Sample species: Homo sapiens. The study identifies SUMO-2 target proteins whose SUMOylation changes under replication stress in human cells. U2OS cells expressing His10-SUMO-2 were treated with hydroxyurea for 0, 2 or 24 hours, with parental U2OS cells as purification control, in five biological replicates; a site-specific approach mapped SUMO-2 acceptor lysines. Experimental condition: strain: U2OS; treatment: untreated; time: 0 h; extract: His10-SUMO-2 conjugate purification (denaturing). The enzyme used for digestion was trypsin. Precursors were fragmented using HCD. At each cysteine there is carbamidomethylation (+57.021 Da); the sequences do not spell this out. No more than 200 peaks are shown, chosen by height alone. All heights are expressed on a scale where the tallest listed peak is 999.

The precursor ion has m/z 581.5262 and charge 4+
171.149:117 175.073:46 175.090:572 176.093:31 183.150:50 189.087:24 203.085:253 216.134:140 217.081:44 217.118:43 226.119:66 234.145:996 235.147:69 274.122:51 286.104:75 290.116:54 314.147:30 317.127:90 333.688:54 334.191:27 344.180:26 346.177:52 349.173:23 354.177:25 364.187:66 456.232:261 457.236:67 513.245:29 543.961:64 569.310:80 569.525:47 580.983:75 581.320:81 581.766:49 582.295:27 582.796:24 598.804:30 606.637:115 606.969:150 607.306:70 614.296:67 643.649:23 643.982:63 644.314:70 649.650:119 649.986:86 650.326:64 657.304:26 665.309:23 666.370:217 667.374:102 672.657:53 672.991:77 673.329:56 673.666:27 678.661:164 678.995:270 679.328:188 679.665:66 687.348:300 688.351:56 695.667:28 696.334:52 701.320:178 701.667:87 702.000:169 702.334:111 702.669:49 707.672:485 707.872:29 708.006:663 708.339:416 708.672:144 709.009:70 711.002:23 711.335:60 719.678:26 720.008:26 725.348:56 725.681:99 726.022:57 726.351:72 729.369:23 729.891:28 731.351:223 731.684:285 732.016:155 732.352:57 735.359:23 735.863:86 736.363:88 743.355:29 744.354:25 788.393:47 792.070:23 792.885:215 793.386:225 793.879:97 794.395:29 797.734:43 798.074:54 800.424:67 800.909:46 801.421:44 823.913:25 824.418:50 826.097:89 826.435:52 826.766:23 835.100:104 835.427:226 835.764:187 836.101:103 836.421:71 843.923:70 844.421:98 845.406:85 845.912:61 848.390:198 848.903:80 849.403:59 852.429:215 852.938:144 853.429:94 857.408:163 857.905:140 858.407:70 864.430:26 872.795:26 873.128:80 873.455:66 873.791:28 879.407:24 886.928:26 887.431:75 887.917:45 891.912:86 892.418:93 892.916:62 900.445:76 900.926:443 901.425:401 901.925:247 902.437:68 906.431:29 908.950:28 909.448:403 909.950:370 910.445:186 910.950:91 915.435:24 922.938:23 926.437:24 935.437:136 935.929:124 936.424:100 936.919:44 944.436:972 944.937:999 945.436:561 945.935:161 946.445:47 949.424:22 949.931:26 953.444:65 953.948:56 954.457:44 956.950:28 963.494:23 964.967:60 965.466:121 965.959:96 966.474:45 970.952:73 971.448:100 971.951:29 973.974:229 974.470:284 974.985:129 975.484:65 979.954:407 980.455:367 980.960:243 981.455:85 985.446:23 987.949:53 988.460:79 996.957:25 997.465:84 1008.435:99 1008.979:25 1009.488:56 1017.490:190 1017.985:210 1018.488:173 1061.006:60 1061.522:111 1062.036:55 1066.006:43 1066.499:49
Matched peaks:
234.145,y2
349.173,y3
175.090,y3(2+)
823.913,y13(2+)
852.429,y14(2+)
909.448,y15(2+)
606.637,y15(3+)
973.974,y16(2+)
649.650,y16(3+)
1017.490,y17(2+)
678.661,y17(3+)
1061.006,y18(2+)
707.672,y18(3+)
731.351,y19(3+)
203.085,b2
290.116,b3
216.134,y2-H2O
217.118,y2-NH3
963.494,y8-H2O
843.923,y14-NH3(2+)
900.445,y15-H2O(2+)
964.967,y16-H2O(2+)
965.466,y16-NH3(2+)
1008.979,y17-NH3(2+)
235.147,y2 isotope
606.969,y15(3+) isotope
607.306,y15(3+) 2nd isotope
649.986,y16(3+) isotope
650.326,y16(3+) 2nd isotope
678.995,y17(3+) isotope
679.328,y17(3+) 2nd isotope
679.665,y17(3+) 3rd isotope
708.006,y18(3+) isotope
708.339,y18(3+) 2nd isotope
708.672,y18(3+) 3rd isotope
731.684,y19(3+) isotope
732.016,y19(3+) 2nd isotope
732.352,y19(3+) 3rd isotope
844.421,y14-NH3(2+) isotope
852.938,y14(2+) isotope
909.950,y15(2+) isotope
910.445,y15(2+) 2nd isotope
910.950,y15(2+) 3rd isotope
965.959,y16-NH3(2+) isotope
974.470,y16(2+) isotope
1009.488,y17-NH3(2+) isotope
1017.985,y17(2+) isotope
1018.488,y17(2+) 2nd isotope
Leading candidate: MASSENGTNFRFTRFVEDSK (prob. 90%)
Formula: C99H151N29O34S
Theoretical neutral mass: 2322.0699 Da
Measured neutral mass: 2322.076 Da
Order not fixed by the main ion series: T8-E17, S19-K20